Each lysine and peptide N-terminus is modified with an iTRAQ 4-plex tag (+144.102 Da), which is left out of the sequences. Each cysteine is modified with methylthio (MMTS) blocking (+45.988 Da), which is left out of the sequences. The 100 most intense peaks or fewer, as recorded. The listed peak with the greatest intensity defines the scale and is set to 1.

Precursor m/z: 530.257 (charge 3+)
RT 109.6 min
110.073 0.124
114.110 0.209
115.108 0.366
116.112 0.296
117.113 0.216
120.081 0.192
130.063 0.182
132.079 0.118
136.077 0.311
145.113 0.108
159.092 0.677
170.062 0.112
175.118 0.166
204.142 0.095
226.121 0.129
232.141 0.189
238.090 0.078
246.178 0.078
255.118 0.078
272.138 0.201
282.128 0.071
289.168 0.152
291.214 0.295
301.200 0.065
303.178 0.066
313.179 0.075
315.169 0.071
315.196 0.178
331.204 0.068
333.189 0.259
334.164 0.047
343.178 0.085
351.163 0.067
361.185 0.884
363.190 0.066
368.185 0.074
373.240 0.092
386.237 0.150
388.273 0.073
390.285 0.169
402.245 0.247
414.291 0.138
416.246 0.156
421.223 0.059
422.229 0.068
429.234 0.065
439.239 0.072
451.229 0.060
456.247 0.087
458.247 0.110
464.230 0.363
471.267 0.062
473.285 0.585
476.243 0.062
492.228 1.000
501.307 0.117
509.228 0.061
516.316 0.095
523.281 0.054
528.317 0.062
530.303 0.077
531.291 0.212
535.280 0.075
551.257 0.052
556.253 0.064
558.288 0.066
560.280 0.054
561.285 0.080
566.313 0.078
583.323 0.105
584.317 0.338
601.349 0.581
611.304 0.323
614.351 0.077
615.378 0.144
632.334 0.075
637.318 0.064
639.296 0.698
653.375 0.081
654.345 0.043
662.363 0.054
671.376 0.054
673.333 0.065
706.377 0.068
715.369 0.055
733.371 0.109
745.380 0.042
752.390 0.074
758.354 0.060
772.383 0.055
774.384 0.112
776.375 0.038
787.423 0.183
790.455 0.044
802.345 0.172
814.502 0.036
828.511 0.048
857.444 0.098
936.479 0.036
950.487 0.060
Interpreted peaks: 175.12 is y1 +R | 289.17 is y2 +N | 402.25 is y3 +L | 473.29 is y4 +A | 601.35 is y5 +Q | 787.42 is y6 +W | 950.49 is y7 +Y | 232.14 is b1 +S | 361.19 is b2 +E | 492.23 is b3 +M | 639.30 is b4 +F | 802.35 is b5 +Y | 272.14 is y2-NH3 | 584.32 is y5-NH3 | 343.18 is b2-H2O | 333.19 is a2 | 464.23 is a3 | 611.30 is a4 | 120.08 is imm(F) | 136.08 is imm(Y) | 159.09 is imm(W) | 114.11 is reporter | 115.11 is reporter | 116.11 is reporter | 117.11 is reporter
Assignment: SEMFYWQALNR, probability 99%
PTMs: only the fixed ones | Chemical formula: C70[13C]3H105N18[15N]O19S | Explained intensity: 58% | Bond coverage: 10 of 10 | From protein: Alpha-ketoacid dehydrogenase subunit beta (DN052_00380, A0A2W1K3X8) | Protein positions: 2-12 | Protein's organism: Acidithiobacillus ferrooxidans | Measured neutral mass: 1587.749 Da | Order not shown by the fragments: none

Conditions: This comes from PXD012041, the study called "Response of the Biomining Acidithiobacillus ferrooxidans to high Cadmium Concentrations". Origin (species): Acidithiobacillus ferrooxidans ATCC 53993. Conditions of this sample: strain: ATCC 53993; material: cells; itraq mix: control (114), adapted to 100 mM CdSO4 (115), 60 min shock in 75 mM CdSO4 (116). The proteins had been digested by trypsin. The mass spectrometer used for acquisition was TripleTOF 5600.